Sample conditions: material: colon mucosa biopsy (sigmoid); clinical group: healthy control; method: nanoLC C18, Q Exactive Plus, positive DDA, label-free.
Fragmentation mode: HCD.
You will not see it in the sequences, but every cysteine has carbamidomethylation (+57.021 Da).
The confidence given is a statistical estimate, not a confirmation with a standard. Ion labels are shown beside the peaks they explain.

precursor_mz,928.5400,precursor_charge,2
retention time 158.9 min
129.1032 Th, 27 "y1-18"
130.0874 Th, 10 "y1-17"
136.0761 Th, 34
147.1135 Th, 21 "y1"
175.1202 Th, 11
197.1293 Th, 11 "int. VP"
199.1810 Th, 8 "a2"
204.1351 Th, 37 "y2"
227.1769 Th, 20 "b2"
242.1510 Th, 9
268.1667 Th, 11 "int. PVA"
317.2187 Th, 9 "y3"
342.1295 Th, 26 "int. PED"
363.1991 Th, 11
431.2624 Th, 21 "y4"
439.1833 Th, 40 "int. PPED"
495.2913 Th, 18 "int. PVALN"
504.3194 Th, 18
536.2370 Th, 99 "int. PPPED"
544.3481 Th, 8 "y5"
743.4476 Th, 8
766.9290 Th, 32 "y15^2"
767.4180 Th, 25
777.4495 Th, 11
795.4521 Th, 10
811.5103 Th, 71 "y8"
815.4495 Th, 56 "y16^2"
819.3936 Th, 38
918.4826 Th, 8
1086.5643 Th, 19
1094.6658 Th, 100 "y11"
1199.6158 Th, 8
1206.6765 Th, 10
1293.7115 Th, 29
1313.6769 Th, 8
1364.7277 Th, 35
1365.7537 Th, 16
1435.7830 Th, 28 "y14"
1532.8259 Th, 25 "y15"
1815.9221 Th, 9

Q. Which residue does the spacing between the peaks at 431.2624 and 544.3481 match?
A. A gap of 113.0857 fits leucine or isoleucine (L/I), residue mass 113.0841.

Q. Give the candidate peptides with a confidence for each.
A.
1) ILPPPEDPSVPVALNIGK, 99%